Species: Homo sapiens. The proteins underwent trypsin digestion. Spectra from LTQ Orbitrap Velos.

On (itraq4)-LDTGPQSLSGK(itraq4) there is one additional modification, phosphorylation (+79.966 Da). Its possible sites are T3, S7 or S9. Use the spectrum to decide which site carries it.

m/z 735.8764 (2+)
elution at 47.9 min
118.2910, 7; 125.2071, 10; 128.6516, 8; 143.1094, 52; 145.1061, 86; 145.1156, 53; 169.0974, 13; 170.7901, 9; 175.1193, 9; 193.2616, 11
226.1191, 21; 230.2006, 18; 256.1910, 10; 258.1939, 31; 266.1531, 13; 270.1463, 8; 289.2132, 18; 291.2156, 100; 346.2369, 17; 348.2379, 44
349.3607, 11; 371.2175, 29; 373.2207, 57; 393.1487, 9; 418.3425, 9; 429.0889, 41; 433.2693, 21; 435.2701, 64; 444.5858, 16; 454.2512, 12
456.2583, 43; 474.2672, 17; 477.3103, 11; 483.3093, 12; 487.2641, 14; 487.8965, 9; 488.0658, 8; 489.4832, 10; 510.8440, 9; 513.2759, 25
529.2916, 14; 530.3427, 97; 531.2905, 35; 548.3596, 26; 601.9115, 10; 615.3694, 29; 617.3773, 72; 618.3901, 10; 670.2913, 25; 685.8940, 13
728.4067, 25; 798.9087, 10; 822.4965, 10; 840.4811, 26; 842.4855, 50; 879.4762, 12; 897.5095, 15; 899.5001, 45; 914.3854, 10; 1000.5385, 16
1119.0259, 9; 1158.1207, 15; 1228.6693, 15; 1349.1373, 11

Putting the modification on S7 matches y3 at 435.2701 and y4 at 548.3596; putting it on S9 does not. S7 fits b3 at 474.2672 and b4 at 531.2905; the alternative, T3, fails to. Modification site S7, peptide (itraq4)-LDTGPQS(ph)LSGK(itraq4).

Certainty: very high
Interpreted peaks: y1 (291.2156); y2 (348.2379); y3 (435.2701); y4 (548.3596); b1 (258.1939); b2 (373.2207); b3 (474.2672); b4 (531.2905); y4-H2O (530.3427); y5-H3PO4 (617.3773); y7-H3PO4 (842.4855); y8-H3PO4 (899.5001); b3-H2O (456.2583); b4-H2O (513.2759); a1 (230.2006); internal PQ (226.1191)